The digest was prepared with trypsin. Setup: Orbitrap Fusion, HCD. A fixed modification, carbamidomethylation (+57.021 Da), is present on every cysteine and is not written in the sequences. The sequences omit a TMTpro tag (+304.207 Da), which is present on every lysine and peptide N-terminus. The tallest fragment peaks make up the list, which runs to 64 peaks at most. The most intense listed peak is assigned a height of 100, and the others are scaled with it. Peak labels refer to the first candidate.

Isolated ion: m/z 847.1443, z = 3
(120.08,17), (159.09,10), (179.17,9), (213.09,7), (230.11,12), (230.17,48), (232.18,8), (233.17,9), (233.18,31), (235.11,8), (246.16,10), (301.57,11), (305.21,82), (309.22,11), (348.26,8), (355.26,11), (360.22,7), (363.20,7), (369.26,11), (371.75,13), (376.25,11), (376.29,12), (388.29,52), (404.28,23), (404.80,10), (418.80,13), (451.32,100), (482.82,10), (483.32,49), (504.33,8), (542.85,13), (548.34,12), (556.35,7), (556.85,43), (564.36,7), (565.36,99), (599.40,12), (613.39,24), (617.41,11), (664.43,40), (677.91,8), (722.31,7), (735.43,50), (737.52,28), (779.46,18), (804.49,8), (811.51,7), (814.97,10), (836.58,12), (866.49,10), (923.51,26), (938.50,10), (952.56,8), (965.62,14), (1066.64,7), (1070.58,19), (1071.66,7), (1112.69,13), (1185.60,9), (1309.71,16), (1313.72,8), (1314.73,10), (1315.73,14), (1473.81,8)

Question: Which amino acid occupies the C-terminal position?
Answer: Residue: lysine (K).

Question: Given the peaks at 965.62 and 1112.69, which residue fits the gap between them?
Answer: The gap comes to 147.07. The residue that fits is phenylalanine (F), residue mass 147.07.

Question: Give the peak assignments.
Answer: y1+ (451.32), y2+ (565.36), tag ion (305.21), b7++ (735.43), b3++ (483.32), b4++ (556.85), y3+ (664.43), b1+ (737.52), y6+ (923.51), b5++ (613.39), y7+ (1070.58), y4+ (779.46), imm(F) (120.08), b3+ (965.62), b4+ (1112.69), b2++ (418.80), y2-NH3+ (548.34), b2+ (836.58), b1++ (369.26), y5+ (866.49), b11++ (938.50), y8+ (1185.60), b6++ (677.91)

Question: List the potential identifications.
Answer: KVEFLEDFGSDVNK (confidence 0.99)